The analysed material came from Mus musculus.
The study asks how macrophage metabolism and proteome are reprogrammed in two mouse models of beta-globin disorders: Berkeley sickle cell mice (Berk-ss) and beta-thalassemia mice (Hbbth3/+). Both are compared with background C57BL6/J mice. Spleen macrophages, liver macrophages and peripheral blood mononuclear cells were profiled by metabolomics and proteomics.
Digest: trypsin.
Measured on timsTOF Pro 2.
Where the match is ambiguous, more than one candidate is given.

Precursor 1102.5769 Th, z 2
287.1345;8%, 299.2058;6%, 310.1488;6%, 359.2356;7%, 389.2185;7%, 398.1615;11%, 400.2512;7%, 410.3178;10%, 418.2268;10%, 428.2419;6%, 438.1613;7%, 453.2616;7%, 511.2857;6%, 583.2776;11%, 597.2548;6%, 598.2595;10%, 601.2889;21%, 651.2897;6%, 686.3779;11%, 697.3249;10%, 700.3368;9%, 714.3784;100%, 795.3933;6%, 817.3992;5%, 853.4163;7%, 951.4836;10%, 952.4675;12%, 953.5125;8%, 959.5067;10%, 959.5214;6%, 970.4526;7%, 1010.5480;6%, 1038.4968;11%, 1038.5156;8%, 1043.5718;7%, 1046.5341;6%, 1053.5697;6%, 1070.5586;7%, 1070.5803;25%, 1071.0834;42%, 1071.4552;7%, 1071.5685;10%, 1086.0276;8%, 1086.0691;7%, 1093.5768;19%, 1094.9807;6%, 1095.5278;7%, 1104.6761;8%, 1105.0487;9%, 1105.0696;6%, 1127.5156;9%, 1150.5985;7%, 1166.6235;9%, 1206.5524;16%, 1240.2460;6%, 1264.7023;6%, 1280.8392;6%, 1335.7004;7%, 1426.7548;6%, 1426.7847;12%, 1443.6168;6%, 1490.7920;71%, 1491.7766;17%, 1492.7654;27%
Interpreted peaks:
mz,ion
714.3784,b7
1490.7920,y14
1071.0834,parent-CH4SO²⁺ 13C
1070.5803,parent-CH4SO²⁺
601.2889,b6
1093.5768,parent-H2O²⁺
1491.7766,b15-NH3
1426.7847,y14-CH4SO
398.1615,b4-H2O
583.2776,b6-H2O
959.5067,y18²⁺
418.2268,y4-CH4SO
951.4836,y9
1166.6235,b11
287.1345,b3
1038.5156,y10
1335.7004,b13-NH3
299.2058,internal-GKI
597.2548,y5
795.3933,y7
1053.5697,b10
1264.7023,y12
Candidate sequences:
  GQTEGKIPELLSVGVVDSM[+15.9949]TK: 0.90
Elemental formula: C94H162N24O34S
Calculated monoisotopic mass: 2203.1406 Da
Share of listed intensity explained: 55%
Cleavages seen: 9 of 20
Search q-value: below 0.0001
Organism: Mus musculus
Residues the ladder does not order: G1-T3, E4-K6, P8-E9, V13-G14, D17-K21